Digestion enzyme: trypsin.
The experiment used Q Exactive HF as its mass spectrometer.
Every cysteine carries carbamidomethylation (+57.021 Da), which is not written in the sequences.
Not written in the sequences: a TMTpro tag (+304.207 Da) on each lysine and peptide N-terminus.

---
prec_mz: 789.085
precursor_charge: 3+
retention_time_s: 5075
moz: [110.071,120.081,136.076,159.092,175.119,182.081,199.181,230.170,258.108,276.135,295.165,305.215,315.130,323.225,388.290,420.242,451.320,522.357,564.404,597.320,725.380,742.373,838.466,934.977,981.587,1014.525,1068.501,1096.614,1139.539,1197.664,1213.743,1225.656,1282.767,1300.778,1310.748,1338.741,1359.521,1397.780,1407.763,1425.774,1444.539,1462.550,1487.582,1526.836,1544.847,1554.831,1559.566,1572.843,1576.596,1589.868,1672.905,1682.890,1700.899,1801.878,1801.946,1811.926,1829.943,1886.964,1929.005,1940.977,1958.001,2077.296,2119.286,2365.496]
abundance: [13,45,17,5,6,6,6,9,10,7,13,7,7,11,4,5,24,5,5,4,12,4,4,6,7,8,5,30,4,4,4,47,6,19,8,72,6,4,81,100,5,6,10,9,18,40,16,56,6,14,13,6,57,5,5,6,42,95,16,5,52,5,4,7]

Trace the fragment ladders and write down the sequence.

The precursor m/z of 789.085 at charge 3+ translates to a neutral mass of 2364.233 Da.

The b ladder begins at 1.007 (a proton) and is read from the N-terminus:
b1 420.242: +419.235 = D with the terminal +304.21
b3 981.587: +561.345 = tentatively E + K(+304.21), order unknown
b4 1096.614: +115.027 = D
b5 1225.656: +129.042 = E
b6 1338.741: +113.085 = L/I
b7 1425.774: +87.033 = S
b8 1572.843: +147.069 = F
b9 1700.899: +128.056 = Q
b10 1829.943: +129.044 = E
b11 1886.964: +57.021 = G
b12 1958.001: +71.037 = A
Last b ion to whole peptide (MH+, less water): 389.23 = a stretch of undetermined residues

So far the sequence reads D<561.345>DELSFQEGA<389.23>, with masses in place of the unread parts. I and L are not distinguished.

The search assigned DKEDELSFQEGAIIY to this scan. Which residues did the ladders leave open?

561.345 = K[TMTpro]E (calculated 561.345)
389.23 = IIY (calculated 389.231)
Its calculated mass is 2364.235 Da, and the precursor gives 2364.233.

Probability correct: 99%
Ions assigned:
y1	182.08
y2	295.17
b1	420.24
b3	981.59
b4	1096.61
b5	1225.66
b6	1338.74
b7	1425.77
b8	1572.84
b9	1700.90
b10	1829.94
b11	1886.96
b12	1958.00
b7-H2O	1407.76
b8-H2O	1554.83
b9-H2O	1682.89
b10-H2O	1811.93
b11-H2O 2+	934.98
b12-NH3	1940.98
a5	1197.66
a6	1310.75
a7	1397.78
a8	1544.85
a9	1672.91
a10	1801.95
int. QE	258.11
int. FQ	276.14
int. QEG	315.13
F immonium	120.08
Y immonium	136.08
cleaved tag	305.22